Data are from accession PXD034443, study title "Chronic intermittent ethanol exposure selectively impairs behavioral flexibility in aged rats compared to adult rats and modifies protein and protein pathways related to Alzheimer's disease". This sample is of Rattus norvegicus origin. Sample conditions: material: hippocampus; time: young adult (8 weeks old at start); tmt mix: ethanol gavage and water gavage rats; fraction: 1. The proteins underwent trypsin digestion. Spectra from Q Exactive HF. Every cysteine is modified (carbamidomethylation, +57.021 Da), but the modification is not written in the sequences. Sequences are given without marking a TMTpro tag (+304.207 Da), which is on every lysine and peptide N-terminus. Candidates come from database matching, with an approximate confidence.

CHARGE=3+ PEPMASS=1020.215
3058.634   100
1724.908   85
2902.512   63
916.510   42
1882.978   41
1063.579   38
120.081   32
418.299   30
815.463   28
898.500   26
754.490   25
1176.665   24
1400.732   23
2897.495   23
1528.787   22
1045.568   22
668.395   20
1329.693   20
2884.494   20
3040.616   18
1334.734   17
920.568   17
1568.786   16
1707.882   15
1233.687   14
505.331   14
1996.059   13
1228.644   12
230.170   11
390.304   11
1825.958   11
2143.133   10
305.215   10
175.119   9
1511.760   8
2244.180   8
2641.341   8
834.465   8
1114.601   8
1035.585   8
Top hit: ISYFTFIGTPVQATNMNDFKR [confident, 99%]
Mods: only the fixed ones; Order not shown by the fragments: P10-V11, M16-D18, F19-K20
Identified fragments: 175.119 -> y1+, 754.490 -> y3+, 1114.601 -> y6+, 1228.644 -> y7+, 1329.693 -> y8+, 1400.732 -> y9+, 1528.787 -> y10+, 1724.908 -> y12+, 1825.958 -> y13+, 1882.978 -> y14+, 1996.059 -> y15+, 2143.133 -> y16+, 2244.180 -> y17+, 2641.341 -> y20+, 418.299 -> b1+, 505.331 -> b2+, 668.395 -> b3+, 815.463 -> b4+, 916.510 -> b5+, 1063.579 -> b6+, 1176.665 -> b7+, 1233.687 -> b8+, 1334.734 -> b9+, 1511.760 -> y10-NH3+, 1707.882 -> y12-NH3+, 898.500 -> b5-H2O+, 1045.568 -> b6-H2O+, 390.304 -> a1+, 1035.585 -> a6+, 3058.634 -> parent+, 120.081 -> imm F, 305.215 -> cleaved tag